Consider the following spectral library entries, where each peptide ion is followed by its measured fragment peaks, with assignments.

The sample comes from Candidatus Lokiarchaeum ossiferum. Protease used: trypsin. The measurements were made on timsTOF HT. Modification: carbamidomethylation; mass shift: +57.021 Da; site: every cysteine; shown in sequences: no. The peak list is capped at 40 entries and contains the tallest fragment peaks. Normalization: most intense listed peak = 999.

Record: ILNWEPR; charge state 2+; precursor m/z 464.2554
199.174/24
227.174/27 b2
228.126/27
242.088/29
272.167/69 y2
274.172/26
286.920/20
341.205/21
342.651/31
351.173/33 y5²⁺
361.183/25
390.695/23
401.219/21 y3
417.245/20
417.719/21
433.774/29
440.297/27
454.264/28
454.738/21
455.744/39 parent-NH3²⁺
456.771/32
492.329/22
547.303/20
583.328/21
587.293/175 y4
600.344/21
601.348/140
644.406/20
675.366/32
684.309/174 y5-NH3
701.336/999 y5
702.376/27
712.303/60
713.321/22
769.400/23
797.394/32 y6-NH3
797.407/27
814.421/452 y6
815.482/24
870.480/26
How sure: almost certain

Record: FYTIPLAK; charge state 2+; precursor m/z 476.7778
100.522/40
211.139/21
229.126/25
282.178/105
283.140/289
283.154/24
300.189/28
312.185/25
312.200/28
319.166/22
331.235/31 y3
366.178/21
372.200/21
377.225/19
394.240/22 y7-H2O²⁺
394.283/21
396.181/23
400.239/42
403.244/23 y7²⁺
410.272/23
412.187/37 b3
413.185/20
418.276/19
425.274/19 internal-TIPL
428.264/131
428.287/999 y4
429.284/98
454.264/22
466.268/20
479.265/49
512.280/24
541.370/90 y5
642.374/24
642.418/548 y6
643.433/56
644.427/21
653.410/29
787.464/86 y7-H2O
805.482/230 y7
806.373/23
How sure: almost certain

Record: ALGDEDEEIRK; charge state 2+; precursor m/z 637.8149
215.138/64
234.134/83
326.100/66
416.304/74 y3
486.218/118 b5
495.766/77
511.262/67
514.129/65
516.767/999
517.237/102 y8²⁺
517.254/82
527.744/90
545.754/437 y9²⁺
546.744/97
573.261/75
573.312/99
573.323/109
573.805/87
573.813/141
602.295/324 y10²⁺
620.802/88
628.799/66 parent-H2O²⁺
628.827/479
629.313/97 parent-NH3²⁺
674.375/105 y5
675.388/109
789.418/167 y6
789.432/73
918.453/72 y7
919.452/106
962.409/107
1014.540/84
1015.517/78
1032.509/132
1032.532/413
1033.469/73 y8
1033.515/135
1090.475/150
1090.500/589 y9
1091.517/65
How sure: almost certain

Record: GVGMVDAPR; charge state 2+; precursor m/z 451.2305
215.135/43
256.139/37
276.184/43
285.154/35
294.157/27
299.138/30
319.480/35
343.205/205 y3
345.212/26
350.151/40
369.222/39
401.218/37
402.194/124
426.243/147
427.227/32
442.216/28
442.232/39
442.729/47
458.234/313 y4
474.250/36
474.286/28
494.268/29
541.246/29 b6-H2O
545.295/126
557.303/480 y5
558.286/37
565.793/28
573.349/30
658.366/66
658.384/38
668.305/57
668.319/67
688.347/123 y6
728.346/46 y7-NH3
739.368/27
745.346/32
745.365/999 y7
746.383/49
803.387/165
901.520/83
How sure: almost certain